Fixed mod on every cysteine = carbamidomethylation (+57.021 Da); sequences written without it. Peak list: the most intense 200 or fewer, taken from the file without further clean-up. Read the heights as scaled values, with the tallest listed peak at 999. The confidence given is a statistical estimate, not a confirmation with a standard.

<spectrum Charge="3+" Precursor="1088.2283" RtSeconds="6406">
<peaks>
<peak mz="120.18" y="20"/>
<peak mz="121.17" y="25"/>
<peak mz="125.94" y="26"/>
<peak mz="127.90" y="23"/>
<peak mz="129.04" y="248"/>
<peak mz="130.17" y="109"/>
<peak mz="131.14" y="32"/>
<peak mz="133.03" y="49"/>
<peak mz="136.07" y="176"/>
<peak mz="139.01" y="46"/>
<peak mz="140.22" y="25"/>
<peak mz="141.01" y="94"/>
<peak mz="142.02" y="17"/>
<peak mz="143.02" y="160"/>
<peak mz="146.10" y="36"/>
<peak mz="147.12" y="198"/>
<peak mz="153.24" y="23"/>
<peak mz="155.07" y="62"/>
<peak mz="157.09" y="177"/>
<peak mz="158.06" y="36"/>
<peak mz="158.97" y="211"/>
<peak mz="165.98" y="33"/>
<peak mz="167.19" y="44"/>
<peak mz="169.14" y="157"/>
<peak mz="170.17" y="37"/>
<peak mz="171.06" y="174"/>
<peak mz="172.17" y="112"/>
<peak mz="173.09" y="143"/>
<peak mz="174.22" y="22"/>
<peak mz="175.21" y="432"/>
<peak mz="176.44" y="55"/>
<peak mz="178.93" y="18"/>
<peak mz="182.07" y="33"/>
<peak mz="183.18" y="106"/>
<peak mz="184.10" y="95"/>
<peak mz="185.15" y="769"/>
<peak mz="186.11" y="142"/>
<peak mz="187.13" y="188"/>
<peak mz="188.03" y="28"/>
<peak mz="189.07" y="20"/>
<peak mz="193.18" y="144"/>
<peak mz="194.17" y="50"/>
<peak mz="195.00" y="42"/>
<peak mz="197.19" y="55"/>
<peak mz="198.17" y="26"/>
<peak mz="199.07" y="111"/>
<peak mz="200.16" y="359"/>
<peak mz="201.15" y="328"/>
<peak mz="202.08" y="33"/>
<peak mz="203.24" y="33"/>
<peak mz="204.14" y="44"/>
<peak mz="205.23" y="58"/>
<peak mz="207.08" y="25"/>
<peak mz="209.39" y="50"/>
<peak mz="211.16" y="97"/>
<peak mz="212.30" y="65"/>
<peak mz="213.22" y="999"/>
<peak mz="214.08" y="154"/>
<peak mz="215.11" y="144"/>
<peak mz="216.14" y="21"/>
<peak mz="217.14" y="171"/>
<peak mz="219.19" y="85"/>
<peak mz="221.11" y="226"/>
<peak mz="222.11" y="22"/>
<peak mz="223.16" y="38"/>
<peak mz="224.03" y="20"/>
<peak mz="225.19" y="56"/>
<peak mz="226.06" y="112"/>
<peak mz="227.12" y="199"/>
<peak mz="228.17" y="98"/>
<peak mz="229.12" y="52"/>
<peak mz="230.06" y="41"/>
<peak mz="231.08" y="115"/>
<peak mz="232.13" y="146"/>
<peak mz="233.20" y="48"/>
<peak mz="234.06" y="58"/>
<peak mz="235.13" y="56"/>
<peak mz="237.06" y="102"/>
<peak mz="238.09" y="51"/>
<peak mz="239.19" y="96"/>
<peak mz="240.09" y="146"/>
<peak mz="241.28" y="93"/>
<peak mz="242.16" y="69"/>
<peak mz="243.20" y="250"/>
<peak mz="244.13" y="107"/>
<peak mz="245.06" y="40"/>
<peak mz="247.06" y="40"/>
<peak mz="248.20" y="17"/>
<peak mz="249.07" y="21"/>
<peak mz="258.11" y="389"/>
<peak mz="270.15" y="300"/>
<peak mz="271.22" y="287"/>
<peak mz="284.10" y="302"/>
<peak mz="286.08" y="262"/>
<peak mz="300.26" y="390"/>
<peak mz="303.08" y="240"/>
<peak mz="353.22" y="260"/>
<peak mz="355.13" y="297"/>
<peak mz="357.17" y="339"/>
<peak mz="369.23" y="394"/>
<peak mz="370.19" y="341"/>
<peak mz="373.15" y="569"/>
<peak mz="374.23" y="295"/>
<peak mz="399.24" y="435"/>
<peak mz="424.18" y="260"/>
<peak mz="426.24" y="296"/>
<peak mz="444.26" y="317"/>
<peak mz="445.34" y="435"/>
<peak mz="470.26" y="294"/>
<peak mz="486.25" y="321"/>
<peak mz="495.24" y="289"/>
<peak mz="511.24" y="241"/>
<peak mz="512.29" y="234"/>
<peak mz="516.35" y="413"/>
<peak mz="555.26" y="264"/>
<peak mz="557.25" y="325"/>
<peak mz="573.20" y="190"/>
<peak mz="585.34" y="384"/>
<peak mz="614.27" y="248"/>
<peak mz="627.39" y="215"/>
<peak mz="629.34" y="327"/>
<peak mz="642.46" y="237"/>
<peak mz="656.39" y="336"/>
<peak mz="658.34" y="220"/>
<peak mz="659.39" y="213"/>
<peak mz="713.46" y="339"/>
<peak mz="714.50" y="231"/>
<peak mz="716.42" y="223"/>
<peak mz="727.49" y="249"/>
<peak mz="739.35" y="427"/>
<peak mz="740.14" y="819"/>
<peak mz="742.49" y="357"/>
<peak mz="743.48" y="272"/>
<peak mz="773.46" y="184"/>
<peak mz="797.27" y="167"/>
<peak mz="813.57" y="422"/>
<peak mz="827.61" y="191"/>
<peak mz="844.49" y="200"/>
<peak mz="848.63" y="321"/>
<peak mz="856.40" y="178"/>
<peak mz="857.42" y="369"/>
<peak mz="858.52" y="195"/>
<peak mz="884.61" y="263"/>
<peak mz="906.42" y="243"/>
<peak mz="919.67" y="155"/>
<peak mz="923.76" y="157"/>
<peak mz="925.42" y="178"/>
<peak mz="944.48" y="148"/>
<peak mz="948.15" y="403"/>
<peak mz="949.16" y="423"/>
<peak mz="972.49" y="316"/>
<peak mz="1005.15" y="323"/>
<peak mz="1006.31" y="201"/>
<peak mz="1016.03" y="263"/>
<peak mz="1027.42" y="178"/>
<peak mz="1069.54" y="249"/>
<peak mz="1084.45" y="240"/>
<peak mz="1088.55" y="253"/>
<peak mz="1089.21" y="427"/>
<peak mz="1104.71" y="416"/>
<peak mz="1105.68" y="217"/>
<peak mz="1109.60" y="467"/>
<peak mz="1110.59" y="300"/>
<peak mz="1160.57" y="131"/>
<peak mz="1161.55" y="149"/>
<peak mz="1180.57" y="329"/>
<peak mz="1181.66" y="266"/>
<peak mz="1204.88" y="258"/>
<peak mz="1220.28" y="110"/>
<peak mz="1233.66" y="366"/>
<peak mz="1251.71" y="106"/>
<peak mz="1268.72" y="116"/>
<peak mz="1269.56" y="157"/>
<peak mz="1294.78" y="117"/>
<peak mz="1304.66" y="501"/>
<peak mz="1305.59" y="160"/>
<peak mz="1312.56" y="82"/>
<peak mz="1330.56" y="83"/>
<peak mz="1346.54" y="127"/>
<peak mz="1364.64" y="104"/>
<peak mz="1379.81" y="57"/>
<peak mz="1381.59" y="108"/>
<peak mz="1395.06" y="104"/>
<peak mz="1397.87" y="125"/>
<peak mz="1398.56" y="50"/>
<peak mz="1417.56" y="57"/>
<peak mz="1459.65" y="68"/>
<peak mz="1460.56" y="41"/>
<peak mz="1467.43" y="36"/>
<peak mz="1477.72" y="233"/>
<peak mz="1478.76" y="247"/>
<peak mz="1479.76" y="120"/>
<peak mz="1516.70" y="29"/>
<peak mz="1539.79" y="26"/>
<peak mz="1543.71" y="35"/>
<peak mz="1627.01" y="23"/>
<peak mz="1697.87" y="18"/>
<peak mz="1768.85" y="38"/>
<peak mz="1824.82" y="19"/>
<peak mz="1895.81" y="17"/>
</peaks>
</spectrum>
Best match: VLADADAAESLAQLGAAAFPSLAHDDLLAAAQR, probability 0.99
Modified residues: none
Molecular formula: C142H228N40O48
Monoisotopic mass: 3261.6630 Da
Mass error: +0.0 ppm
Backbone bonds with an ion: 23 of 32
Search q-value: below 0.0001
Source protein: Deoxyguanosinetriphosphate triphosphohydrolase-like protein (dgt, O52199)
Protein positions: 239-271
Protein's organism: Mycolicibacterium smegmatis
Precursor neutral mass: 3261.663 Da
Peaks accounted for: 175.21 = y1, 303.08 = y2, 374.23 = y3, 445.34 = y4, 223.16 = y4 2+, 516.35 = y5, 629.34 = y6, 742.49 = y7, 857.42 = y8, 972.49 = y9, 1109.60 = y10, 1180.57 = y11, 1477.72 = y14, 848.63 = y16 2+, 919.67 = y18 2+, 948.15 = y19 2+, 1268.72 = y25 2+, 1304.66 = y26 2+, 213.22 = b2, 284.10 = b3, 399.24 = b4, 470.26 = b5, 585.34 = b6, 656.39 = b7, 727.49 = b8, 856.40 = b9, 1478.76 = b16-H2O, 185.15 = a2, 120.18 = imm(F), 858.52 = y8 13C, 1110.59 = y10 13C, 1181.66 = y11 13C, 1479.76 = b16-H2O 13C

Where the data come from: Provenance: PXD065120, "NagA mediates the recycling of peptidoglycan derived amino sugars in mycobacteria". The origin of the sample is Mycolicibacterium smegmatis. Sample details: material: whole cells; medium: Middlebrook 7H9; time: mid-exponential phase (OD600 0.8); genotype: nagA deletion mutant. The digest was prepared with trypsin. Tandem mass spectra were obtained on Orbitrap Fusion. Expect fragment mass errors of up to 0.5 m/z.